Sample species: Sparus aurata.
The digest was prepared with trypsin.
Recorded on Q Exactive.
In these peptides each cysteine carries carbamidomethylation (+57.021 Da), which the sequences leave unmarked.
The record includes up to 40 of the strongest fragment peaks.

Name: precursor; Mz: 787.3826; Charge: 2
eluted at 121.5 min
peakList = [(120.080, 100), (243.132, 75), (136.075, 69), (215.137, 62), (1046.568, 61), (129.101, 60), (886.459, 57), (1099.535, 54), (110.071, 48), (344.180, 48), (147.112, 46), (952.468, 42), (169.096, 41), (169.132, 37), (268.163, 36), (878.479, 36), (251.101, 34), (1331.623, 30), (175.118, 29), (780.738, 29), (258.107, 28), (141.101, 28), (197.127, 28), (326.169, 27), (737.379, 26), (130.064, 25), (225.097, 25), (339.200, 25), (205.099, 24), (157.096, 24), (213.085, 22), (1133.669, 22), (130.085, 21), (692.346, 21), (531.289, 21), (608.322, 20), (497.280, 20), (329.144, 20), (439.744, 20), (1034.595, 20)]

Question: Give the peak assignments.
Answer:
| m/z | ion |
|---|---|
| 120.080 | immonium F |
| 129.101 | y(1)-H2O |
| 130.085 | y(1)-NH3 |
| 147.112 | y(1) |
| 215.137 | a(2) |
| 243.132 | b(2) |
| 326.169 | b(3)-H2O |
| 344.180 | b(3) |
| 737.379 | y(6) |
| 952.468 | y(8) |
| 1099.535 | y(9) |
| 1331.623 | y(11) |

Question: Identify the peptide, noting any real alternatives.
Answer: LETMFNTFNTLDK
Probability: 0.99